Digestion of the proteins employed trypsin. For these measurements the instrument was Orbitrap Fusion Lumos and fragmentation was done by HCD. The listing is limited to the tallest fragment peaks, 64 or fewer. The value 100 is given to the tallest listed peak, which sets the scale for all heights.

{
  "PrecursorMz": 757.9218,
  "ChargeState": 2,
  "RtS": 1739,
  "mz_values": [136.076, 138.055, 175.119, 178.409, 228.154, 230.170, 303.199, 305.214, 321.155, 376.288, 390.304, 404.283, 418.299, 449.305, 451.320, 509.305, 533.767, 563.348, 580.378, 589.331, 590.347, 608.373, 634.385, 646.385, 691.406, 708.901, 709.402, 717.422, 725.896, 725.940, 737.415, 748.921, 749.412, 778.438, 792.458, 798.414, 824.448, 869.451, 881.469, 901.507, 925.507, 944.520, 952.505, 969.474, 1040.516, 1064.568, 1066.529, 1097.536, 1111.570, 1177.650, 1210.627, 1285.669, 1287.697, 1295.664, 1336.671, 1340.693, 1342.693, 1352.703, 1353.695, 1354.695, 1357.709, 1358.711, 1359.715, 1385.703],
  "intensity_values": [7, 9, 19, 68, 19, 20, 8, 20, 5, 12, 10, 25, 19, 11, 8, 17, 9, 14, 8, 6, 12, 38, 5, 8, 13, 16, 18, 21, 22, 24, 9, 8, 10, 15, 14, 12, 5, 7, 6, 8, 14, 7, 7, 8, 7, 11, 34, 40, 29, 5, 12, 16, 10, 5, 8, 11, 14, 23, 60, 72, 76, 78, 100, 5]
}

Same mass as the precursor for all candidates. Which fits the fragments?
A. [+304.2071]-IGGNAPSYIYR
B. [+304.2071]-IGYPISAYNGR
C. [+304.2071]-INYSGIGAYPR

Answer A: [+304.2071]-IGGNAPSYIYR. Number of matched b and y ions: 11 for A, 5 for B and 4 for C.

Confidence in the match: 99%
Assigned peaks: 1097.54 is y10, 717.42 is b5, 305.21 is cleaved tag, 175.12 is y1, 418.30 is b1, 798.41 is y6, 1064.57 is b8, 390.30 is a1, 646.39 is b4, 901.51 is b7, 136.08 is imm(Y), 869.45 is y7, 1040.52 is y9, 1177.65 is b9, 321.16 is y2-NH3